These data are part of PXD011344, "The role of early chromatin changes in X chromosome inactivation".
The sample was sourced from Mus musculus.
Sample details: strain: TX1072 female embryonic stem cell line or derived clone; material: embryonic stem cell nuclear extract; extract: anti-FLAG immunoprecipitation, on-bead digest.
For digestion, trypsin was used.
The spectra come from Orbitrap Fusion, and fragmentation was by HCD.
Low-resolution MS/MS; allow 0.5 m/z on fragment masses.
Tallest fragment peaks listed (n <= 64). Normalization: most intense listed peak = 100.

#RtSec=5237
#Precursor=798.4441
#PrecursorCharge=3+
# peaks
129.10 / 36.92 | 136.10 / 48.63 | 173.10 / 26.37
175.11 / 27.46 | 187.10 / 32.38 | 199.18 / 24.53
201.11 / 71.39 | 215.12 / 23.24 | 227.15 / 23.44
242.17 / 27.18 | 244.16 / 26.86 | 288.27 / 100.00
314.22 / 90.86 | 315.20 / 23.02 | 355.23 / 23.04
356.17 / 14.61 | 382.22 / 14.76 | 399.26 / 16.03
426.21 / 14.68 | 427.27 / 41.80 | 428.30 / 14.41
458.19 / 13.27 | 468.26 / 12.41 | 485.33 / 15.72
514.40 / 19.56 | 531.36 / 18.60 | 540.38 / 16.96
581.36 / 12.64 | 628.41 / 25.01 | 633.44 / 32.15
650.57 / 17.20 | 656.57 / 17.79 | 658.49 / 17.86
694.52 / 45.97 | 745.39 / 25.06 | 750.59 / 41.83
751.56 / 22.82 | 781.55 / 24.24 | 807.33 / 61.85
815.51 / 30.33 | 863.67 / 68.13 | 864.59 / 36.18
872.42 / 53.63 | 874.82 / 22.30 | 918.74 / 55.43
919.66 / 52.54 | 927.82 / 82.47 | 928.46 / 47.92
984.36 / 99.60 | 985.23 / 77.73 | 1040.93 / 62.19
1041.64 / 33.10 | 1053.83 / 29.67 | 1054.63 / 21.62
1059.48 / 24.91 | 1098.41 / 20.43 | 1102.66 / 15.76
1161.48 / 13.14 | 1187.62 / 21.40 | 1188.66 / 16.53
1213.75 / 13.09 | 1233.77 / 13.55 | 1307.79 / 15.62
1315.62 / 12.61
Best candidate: AELLLQLLLAKEQDHFQDLR
Chance of being right: 99%
Elemental formula: C108H177N29O32; Theoretical neutral mass: 2392.3114 Da; Precursor error: -0.4 ppm; Explained intensity: 49%; Bonds covered: 14 of 19; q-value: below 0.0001; Protein's organism: Mus musculus; Measured neutral mass: 2392.310 Da
Peak annotations: a2 = 173.10; y1 = 175.11; b2 = 201.11; y2 = 288.27; b3 = 314.22; a4 = 399.26; b4 = 427.27; b4 M+1 = 428.30; y4 = 531.36; b5 = 540.38; y16^3+ = 656.57; y10^2+ = 658.49; y12^2+ = 750.59; b7 = 781.55; y13^2+ = 807.33; y6 = 815.51; y14^2+ = 863.67; y15^2+ = 927.82; y16^2+ = 984.36; y17^2+ = 1040.93; b18^2+ = 1053.83; y19^2+ = 1161.48; y9 = 1187.62; y9 M+1 = 1188.66; y10 = 1315.62